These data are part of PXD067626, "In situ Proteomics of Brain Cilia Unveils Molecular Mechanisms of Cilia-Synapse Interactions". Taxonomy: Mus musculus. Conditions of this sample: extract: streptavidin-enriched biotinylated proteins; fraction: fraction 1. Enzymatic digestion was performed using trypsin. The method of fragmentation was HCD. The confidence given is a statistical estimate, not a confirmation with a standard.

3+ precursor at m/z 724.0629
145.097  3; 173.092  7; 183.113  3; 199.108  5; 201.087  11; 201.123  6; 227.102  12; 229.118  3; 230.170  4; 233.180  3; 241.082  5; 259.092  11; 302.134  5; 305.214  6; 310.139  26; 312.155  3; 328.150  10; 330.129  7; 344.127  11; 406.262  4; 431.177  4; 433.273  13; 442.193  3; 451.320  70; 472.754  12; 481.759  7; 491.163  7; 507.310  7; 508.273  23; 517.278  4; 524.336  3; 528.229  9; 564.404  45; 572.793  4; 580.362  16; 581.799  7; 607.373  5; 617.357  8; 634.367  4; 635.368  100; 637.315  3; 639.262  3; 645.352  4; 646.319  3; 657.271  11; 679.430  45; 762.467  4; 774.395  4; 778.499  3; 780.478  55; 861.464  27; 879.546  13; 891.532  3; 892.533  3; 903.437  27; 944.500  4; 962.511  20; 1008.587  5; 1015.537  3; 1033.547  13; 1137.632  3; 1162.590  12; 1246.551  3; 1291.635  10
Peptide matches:
  [+304.2071]-TTQPETAEEVTDLK[+304.2071]: very high, 99%
Modifications: a TMTpro tag on the N-terminus and a TMTpro tag on K14; Precursor mass error: +0.3 ppm; Intensity explained: 77%; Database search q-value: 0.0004; Species: Mus musculus; Precursor neutral mass: 2169.167 Da; Residues the ladder does not order: P4-E5
Ion assignments:
m/z 145.097: internal TA-28
m/z 173.092: internal TA
m/z 183.113: internal VT-18
m/z 199.108: internal PE-28
m/z 201.087: internal AE
m/z 201.123: internal VT
m/z 227.102: internal PE
m/z 229.118: internal EV
m/z 241.082: internal EE-18
m/z 259.092: internal EE
m/z 302.134: internal ETA
m/z 305.214: cleaved tag
m/z 310.139: internal PET-18
m/z 328.150: internal PET
m/z 330.129: internal AEE
m/z 406.262: b1
m/z 431.177: internal ETAE
m/z 451.320: y1
m/z 507.310: b2
m/z 528.229: internal PETAE
m/z 564.404: y2
m/z 607.373: a3
m/z 617.357: b3-18
m/z 635.368: b3
m/z 657.271: internal PETAEE
m/z 679.430: y3
m/z 762.467: y4-18
m/z 780.478: y4
m/z 861.464: b5
m/z 879.546: y5
m/z 944.500: b6-18
m/z 962.511: b6
m/z 1008.587: y6
m/z 1015.537: b7-18
m/z 1033.547: b7
m/z 1137.632: y7
m/z 1162.590: b8
m/z 1291.635: b9